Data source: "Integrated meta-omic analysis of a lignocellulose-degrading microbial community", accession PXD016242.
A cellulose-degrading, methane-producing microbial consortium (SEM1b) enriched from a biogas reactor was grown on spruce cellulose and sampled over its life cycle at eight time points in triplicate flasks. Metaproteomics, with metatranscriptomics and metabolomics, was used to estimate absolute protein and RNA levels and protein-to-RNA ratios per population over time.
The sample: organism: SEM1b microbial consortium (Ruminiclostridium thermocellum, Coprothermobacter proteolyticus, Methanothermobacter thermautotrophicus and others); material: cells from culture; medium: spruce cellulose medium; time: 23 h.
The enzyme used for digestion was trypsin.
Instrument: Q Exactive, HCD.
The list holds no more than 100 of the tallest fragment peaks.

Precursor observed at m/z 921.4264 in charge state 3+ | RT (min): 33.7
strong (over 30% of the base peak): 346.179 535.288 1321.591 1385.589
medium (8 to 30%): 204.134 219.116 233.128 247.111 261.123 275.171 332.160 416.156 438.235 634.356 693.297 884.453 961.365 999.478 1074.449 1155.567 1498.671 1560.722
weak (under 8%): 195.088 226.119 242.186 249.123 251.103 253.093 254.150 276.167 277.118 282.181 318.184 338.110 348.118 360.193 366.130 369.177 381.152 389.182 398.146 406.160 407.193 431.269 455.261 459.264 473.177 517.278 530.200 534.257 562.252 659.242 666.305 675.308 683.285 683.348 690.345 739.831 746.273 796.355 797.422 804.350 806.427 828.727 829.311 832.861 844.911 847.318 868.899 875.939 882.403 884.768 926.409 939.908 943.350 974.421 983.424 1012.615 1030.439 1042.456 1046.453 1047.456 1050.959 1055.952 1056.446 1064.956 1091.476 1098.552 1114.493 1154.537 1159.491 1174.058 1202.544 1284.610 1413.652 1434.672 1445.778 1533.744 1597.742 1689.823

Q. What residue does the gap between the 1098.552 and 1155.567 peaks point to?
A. Observed 57.015, residue mass 57.021, matched to glycine (G).

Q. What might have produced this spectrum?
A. YDHGGESTNLKFEEGVDSYVPYAGK, confident

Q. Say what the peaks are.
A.
- int HG, 195.088
- y2, 204.134
- int PY-CO, 233.128
- int LK, 242.186
- int FE-CO, 249.123
- a2, 251.103
- int DH, 253.093
- int PY, 261.123
- y3, 275.171
- int FE, 277.118
- int PYA, 332.160
- int DSY-H2O, 348.118
- int YVP, 360.193
- int DSY, 366.130
- int HGGE, 381.152
- int PYAG, 389.182
- b3-H2O, 398.146
- int FEE, 406.160
- b3, 416.156
- y4, 438.235
- b4, 473.177
- b5, 530.200
- int KFEE, 534.257
- y5, 535.288
- y6, 634.356
- b6, 659.242
- b12-H2O 2+, 666.305
- b12 2+, 675.308
- b13 2+, 739.831
- b7, 746.273
- y7, 797.422
- b14 2+, 804.350
- y23 3+, 828.727
- b8-H2O, 829.311
- b15 2+, 832.861
- y15 2+, 844.911
- b8, 847.318
- b16 2+, 882.403
- y8, 884.453
- b17 2+, 939.908
- b9-H2O, 943.350
- b9, 961.365
- b18-H2O 2+, 974.421
- b18 2+, 983.424
- y9, 999.478
- a10, 1046.453
- a10 iso1, 1047.456
- b19-H2O 2+, 1055.952
- b10-H2O, 1056.446
- b19 2+, 1064.956
- b10, 1074.449
- y10, 1098.552
- b20 2+, 1114.493
- y11, 1155.567
- y22 2+, 1174.058
- b11, 1202.544
- y12, 1284.610
- y13, 1413.652
- y14, 1560.722